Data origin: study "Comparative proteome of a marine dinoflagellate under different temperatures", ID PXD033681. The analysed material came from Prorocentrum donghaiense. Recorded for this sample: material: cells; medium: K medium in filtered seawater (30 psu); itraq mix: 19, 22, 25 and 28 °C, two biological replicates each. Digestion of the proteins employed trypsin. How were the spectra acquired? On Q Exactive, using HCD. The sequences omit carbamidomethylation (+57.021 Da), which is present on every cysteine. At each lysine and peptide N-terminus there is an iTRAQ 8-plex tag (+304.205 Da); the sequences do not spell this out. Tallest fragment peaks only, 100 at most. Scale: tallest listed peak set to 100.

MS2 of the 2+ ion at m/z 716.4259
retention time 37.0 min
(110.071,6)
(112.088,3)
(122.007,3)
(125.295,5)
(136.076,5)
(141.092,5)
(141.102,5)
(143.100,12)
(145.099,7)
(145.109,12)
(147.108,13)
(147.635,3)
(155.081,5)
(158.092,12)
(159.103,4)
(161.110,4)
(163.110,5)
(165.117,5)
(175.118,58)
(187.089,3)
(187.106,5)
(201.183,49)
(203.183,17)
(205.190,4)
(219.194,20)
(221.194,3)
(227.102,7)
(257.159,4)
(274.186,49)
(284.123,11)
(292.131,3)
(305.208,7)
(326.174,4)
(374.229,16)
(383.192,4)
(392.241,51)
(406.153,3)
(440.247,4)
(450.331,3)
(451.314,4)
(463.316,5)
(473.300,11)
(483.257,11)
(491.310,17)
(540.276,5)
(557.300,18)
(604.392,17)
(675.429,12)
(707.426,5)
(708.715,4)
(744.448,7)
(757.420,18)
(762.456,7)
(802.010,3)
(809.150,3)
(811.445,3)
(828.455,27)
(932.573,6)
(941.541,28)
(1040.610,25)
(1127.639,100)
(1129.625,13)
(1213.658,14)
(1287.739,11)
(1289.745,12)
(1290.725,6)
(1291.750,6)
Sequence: SVIASLGPEVR, probability 99%
Modified residues: only the fixed ones
Calculated monoisotopic mass: 1430.8400 Da
Mass error: -1.9 ppm
Matched intensity: 52%
Cleavages seen: 9 of 10
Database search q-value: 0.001
Precursor neutral mass: 1430.837 Da
What each peak is:
112.088  immonium R-17
155.081  internal-GP
158.092  y1-17
175.118  y1
227.102  internal-PE
257.159  y2-17
274.186  y2
284.123  internal-GPE
305.208  cleaved tag
383.192  internal-GPEV
392.241  b1
463.316  a2
473.300  b2-18
483.257  y4-17
491.310  b2
540.276  y5-17
557.300  y5
604.392  b3
675.429  b4
707.426  parent-18^2+
744.448  b5-18
757.420  y7
762.456  b5
828.455  y8
932.573  b7
941.541  y9
1040.610  y10